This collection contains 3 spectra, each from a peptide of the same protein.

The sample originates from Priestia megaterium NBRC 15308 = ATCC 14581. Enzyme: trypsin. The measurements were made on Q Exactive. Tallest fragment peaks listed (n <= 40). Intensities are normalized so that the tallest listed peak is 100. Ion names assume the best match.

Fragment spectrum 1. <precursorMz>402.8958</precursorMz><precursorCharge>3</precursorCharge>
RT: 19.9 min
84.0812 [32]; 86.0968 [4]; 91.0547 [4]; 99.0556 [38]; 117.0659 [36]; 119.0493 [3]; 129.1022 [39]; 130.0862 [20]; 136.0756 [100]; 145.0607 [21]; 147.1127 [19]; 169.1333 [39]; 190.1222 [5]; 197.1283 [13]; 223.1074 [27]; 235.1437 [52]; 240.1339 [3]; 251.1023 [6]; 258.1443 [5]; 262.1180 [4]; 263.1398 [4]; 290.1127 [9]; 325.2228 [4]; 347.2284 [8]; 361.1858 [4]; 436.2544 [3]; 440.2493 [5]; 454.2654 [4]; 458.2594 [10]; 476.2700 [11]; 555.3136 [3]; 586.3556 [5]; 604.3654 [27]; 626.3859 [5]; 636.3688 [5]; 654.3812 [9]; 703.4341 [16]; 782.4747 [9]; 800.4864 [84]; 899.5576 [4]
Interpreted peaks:
mz,ion
147.1127,y1 +K
347.2284,y3 +TV
476.2700,y4 +E
604.3654,y5 +K
703.4341,y6 +V
800.4864,y7 +P
899.5576,y8 +V
145.0607,b2 +GS
129.1022,y1-H2O
130.0862,y1-NH3
458.2594,y4-H2O
586.3556,y5-H2O
782.4747,y7-H2O
290.1127,b3-H2O
117.0659,a2
169.1333,int VP-CO
197.1283,int VP
223.1074,int SY-CO
235.1437,int YV-CO
240.1339,int KE-H2O
251.1023,int SY
258.1443,int KE
263.1398,int YV
325.2228,int PVK
454.2654,int PVKE
555.3136,int PVKET
654.3812,int PVKETV
84.0812,K-NH3 immonium
136.0756,Y immonium
Assignment: GSYVPVKETVK (very high)

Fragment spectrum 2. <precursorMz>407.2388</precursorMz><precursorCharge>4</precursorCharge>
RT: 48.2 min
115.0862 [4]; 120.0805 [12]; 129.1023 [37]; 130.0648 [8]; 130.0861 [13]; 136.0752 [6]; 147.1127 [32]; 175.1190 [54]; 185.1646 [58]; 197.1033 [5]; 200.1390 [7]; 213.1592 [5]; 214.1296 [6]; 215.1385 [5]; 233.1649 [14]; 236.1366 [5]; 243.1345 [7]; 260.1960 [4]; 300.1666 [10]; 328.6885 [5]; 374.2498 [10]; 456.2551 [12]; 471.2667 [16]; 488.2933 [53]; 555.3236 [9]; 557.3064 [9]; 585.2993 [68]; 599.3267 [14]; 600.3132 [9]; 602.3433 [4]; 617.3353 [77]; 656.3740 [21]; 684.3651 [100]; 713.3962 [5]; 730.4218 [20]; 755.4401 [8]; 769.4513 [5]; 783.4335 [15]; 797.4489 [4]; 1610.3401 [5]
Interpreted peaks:
mz,ion
175.1190,y1 +R
374.2498,y3 +AK
488.2933,y4 +N
617.3353,y5 +E
730.4218,y6 +I
213.1592,b2 +LV
797.4489,b7
471.2667,y4-NH3
236.1366,y4-NH3^2
599.3267,y5-H2O
600.3132,y5-NH3
300.1666,y5-H2O^2
713.3962,y6-NH3
185.1646,a2
769.4513,a7
200.1390,int AK
214.1296,int GR
215.1385,int IE-CO
243.1345,int IE
456.2551,int GRIE
Assignment: LVGRIEEVIENAKR (very high)

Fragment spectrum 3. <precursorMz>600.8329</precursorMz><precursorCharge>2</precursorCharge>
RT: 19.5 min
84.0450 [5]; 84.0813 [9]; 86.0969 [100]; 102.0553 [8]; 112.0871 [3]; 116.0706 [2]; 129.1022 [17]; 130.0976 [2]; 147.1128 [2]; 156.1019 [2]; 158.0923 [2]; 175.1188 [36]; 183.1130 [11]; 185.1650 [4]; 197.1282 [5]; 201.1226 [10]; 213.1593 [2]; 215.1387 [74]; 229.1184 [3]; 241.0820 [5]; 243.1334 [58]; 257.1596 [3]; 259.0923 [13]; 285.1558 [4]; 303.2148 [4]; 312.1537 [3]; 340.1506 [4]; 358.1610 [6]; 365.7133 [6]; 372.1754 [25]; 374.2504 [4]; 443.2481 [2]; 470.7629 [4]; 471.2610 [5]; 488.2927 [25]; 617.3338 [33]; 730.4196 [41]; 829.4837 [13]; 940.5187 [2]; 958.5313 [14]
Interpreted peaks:
mz,ion
175.1188,y1 +R
303.2148,y2 +K
374.2504,y3 +A
488.2927,y4 +N
617.3338,y5 +E
730.4196,y6 +I
365.7133,y6^2
829.4837,y7 +V
958.5313,y8 +E
243.1334,b2 +IE
372.1754,b3 +E
158.0923,y1-NH3
940.5187,y8-H2O
470.7629,y8-H2O^2
215.1387,a2
185.1650,int VI-CO
201.1226,int EV-CO
213.1593,int VI
229.1184,int EV
241.0820,int EE-H2O
259.0923,int EE
340.1506,int EEV-H2O
358.1610,int EEV
84.0450,E-H2O immonium
84.0813,K-NH3 immonium
86.0969,L/I immonium
102.0553,E immonium
112.0871,R-NH3 immonium
Assignment: IEEVIENAKR (very high)

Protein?
ATP synthase subunit beta (atpD, A0A0B6ASD8).

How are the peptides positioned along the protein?
GSYVPVKETVK (425-435), LVGRIEEVIENAKR (455-468), IEEVIENAKR (459-468).

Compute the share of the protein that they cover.
A total of 25 of 473 residues (5%).